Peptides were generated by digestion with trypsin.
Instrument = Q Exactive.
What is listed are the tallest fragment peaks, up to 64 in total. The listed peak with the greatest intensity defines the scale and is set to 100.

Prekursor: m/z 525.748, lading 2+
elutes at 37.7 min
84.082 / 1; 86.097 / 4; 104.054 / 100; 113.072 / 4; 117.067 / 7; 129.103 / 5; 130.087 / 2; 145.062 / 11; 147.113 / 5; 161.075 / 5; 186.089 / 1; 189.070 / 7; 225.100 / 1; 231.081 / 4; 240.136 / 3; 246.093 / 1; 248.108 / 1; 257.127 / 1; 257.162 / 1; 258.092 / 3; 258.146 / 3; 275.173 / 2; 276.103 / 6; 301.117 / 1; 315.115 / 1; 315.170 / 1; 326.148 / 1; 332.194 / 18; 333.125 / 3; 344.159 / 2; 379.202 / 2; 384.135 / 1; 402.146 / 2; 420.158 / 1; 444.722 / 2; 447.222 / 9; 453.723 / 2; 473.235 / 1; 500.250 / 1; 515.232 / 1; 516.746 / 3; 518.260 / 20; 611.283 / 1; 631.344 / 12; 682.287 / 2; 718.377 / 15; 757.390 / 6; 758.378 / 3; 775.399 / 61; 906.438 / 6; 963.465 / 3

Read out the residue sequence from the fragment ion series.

The precursor m/z of 525.748 at charge 2+ translates to a neutral mass of 1049.481 Da.

y series, C-terminal residue first, counted from water plus a proton (19.018):
y1 147.113: +128.095 = K
y2 275.173: +128.060 = Q
y3 332.194: +57.021 = G
y4 447.222: +115.028 = D
y5 518.260: +71.038 = A
y6 631.344: +113.084 = L/I
y7 718.377: +87.033 = S
y8 775.399: +57.022 = G
y9 906.438: +131.039 = M
y10 963.465: +57.027 = G
Between the last y ion and the whole peptide (MH+): 87.02 = S

Reading from the N-terminal end, the b series starts at a proton (1.007):
b2 145.062: +144.055 = possibly G + S
b3 276.103: +131.041 = M
b4 333.125: +57.022 = G
b5 420.158: +87.033 = S

The matched peptide is SGMGSLADGQK, calculated mass 1049.481 Da. The mass differences alone cannot distinguish L from I.

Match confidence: secure, 99%
Peak assignments:
84.082 immonium K-NH3
86.097 immonium L/I
104.054 immonium M
117.067 a2+
129.103 y1-H2O+
130.087 y1-NH3+
145.062 b2+
147.113 y1+
161.075 internal GM-CO
186.089 internal GQ
189.070 internal GM
246.093 internal GMG
248.108 a3+
257.162 y2-H2O+
258.092 b3-H2O+
258.146 y2-NH3+
275.173 y2+
276.103 b3+
301.117 internal DGQ
315.115 b4-H2O+
315.170 y3-NH3+
332.194 y3+
333.125 b4+
379.202 y8-H2O++
402.146 b5-H2O+
420.158 b5+
444.722 y9-H2O++
447.222 y4+
453.723 y9++
500.250 y5-H2O+
515.232 b6-H2O+
516.746 p-H2O++
518.260 y5+
631.344 y6+
718.377 y7+
757.390 y8-H2O+
758.378 y8-NH3+
775.399 y8+
906.438 y9+
963.465 y10+